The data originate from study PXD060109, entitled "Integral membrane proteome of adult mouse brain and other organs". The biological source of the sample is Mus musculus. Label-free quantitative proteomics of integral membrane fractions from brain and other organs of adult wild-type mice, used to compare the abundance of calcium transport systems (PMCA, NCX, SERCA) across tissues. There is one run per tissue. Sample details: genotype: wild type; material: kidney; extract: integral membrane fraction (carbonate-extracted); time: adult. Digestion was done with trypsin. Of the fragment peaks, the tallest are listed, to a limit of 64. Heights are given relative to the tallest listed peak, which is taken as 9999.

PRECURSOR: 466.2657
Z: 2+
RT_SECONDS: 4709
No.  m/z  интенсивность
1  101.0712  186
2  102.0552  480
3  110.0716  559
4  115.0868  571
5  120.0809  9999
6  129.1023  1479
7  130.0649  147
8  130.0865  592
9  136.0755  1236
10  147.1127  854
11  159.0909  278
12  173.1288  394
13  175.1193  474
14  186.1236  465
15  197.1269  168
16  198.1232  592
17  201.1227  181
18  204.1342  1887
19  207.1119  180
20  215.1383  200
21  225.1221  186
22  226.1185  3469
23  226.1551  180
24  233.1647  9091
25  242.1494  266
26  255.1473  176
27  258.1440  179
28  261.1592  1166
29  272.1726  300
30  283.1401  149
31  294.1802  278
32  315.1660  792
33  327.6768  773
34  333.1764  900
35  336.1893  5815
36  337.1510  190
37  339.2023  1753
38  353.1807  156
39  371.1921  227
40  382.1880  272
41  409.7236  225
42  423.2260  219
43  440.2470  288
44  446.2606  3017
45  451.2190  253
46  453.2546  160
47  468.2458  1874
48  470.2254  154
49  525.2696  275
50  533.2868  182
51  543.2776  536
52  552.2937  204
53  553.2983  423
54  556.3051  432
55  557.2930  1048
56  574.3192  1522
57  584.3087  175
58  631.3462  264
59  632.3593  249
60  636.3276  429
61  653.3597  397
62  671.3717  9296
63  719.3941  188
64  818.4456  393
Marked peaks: 147.11 y1 +K, 204.13 y2 +G, 333.18 y3 +E, 446.26 y4 +L, 574.32 y5 +Q, 671.37 y6 +P, 336.19 y6++, 818.45 y7 +F, 409.72 y7++, 261.16 b2 +LF, 129.10 y1-H2O, 130.09 y1-NH3, 186.12 y2-H2O, 315.17 y3-H2O, 556.31 y5-H2O, 557.29 y5-NH3, 653.36 y6-H2O, 327.68 y6-NH3++, 233.16 a2, 198.12 internal-PQ-CO, 226.12 internal-PQ, 242.15 internal-QL, 339.20 internal-PQL, 353.18 internal-QLE-H2O, 371.19 internal-QLE, 468.25 internal-PQLE, 525.27 internal-PQLEG, 101.07 imm. Q, 102.06 imm. E, 120.08 imm. F
ID: LFPQLEGK
Conf.: firm, 99%
Mods: none; Chemical formula: C44H70N10O12; Calculated monoisotopic mass: 930.5175 Da; Precursor error: -0.7 ppm; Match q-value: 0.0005; Order taken from the database: none